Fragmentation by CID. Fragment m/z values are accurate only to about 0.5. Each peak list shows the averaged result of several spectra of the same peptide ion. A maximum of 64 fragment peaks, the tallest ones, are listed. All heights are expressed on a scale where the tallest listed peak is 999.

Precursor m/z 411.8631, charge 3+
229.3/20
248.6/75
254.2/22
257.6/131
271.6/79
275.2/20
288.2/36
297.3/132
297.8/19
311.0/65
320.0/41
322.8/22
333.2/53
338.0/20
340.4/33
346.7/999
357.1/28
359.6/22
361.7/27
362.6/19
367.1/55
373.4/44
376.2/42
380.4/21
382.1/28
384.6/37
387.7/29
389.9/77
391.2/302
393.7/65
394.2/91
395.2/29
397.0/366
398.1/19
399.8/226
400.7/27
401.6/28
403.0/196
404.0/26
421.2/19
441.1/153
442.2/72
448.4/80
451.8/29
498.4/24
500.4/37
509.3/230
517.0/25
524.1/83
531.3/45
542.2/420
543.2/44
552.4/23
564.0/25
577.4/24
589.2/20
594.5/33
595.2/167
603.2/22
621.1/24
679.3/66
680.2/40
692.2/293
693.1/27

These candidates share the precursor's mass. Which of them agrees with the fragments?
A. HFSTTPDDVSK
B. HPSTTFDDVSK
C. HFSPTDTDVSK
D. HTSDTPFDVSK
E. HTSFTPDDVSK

D: HTSDTPFDVSK. Matched b and y ions by option: 4 for A, 5 for B, 5 for C, 14 for D and 5 for E.

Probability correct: 99%
Matched peaks: y3 (333.2) | y6 2+ (346.7) | y7 2+ (397.0) | b4 (441.1) | y4 (448.4) | b5-H2O (524.1) | b5 (542.2) | b5 iso1 (543.2) | y5 (595.2) | y6 (692.2) | y6 iso1 (693.1)